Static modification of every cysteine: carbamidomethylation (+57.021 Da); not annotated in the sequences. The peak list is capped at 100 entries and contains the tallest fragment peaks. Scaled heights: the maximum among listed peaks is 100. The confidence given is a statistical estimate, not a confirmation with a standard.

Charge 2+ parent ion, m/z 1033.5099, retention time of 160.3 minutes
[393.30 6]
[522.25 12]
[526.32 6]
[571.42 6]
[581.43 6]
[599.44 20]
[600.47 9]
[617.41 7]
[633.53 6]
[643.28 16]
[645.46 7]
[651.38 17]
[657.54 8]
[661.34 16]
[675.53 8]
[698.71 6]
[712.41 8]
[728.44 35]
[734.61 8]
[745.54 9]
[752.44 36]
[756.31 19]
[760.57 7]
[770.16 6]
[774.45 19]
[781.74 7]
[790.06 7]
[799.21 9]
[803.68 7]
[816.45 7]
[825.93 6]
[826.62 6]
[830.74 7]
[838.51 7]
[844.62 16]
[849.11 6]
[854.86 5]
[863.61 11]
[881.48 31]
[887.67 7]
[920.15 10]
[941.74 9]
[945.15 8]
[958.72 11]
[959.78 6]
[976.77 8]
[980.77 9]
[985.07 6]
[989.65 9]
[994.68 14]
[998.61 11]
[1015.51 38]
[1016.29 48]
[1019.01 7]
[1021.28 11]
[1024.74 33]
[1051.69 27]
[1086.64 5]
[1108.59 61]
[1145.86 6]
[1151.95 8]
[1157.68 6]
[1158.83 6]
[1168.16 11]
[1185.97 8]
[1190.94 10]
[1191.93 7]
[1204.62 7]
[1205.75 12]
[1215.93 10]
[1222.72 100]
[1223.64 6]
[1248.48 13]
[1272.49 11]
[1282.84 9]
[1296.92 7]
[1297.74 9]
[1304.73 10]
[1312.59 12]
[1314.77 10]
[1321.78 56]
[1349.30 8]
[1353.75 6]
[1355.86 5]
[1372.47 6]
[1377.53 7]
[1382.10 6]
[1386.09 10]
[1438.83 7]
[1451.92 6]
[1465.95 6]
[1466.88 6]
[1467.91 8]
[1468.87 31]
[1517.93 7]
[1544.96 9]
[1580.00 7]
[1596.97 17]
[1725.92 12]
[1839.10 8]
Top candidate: QVIEQFVNGGLETEEAFR 99%
Formula: C91H140N24O31
Calculated mass: 2065.0116 Da
Error: -3.1 ppm
Bond coverage: 14 of 17
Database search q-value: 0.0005
Protein's organism: Bacillus subtilis
Neutral mass: 2065.005 Da
Termini: one end was not made by the enzyme
Stretches of unproven order: Q1-V2, A16-R18
Assignments:
393.30 y3+
522.25 y4+
651.38 y5+
752.44 y6+
881.48 y7+
994.68 y8+
1051.69 y9+
1108.59 y10+
1222.72 y11+
1321.78 y12+
661.34 y12++
1468.87 y13+
1596.97 y14+
799.21 y14++
1725.92 y15+
1839.10 y16+
920.15 y16++
745.54 b6+
844.62 b7+
958.72 b8+
1015.51 b9+
1314.77 b12+
1544.96 b14+
1204.62 y11-H2O+
1205.75 y11-NH3+
1304.73 y12-NH3+
581.43 b5-NH3+
728.44 b6-NH3+
826.62 b7-H2O+
941.74 b8-NH3+
998.61 b9-NH3+
1296.92 b12-H2O+
1297.74 b12-NH3+
863.61 y15++ or y7-H2O+
1024.74 p-H2O++
959.78 b8+ isotope
1223.64 y11+ isotope

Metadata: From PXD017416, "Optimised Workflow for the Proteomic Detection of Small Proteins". The sample was obtained from Bacillus subtilis subsp. subtilis str. 168. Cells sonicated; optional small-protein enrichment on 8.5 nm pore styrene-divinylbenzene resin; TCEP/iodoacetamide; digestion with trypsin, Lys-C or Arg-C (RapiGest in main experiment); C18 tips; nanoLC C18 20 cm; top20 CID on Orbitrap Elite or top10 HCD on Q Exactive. Sample conditions: strain: 168 trp+; material: cells; extract: trypsin digest; method: LTQ Orbitrap Elite, CID. The digest was prepared with trypsin. The spectra were recorded with CID fragmentation. Fragment m/z values are accurate only to about 0.5.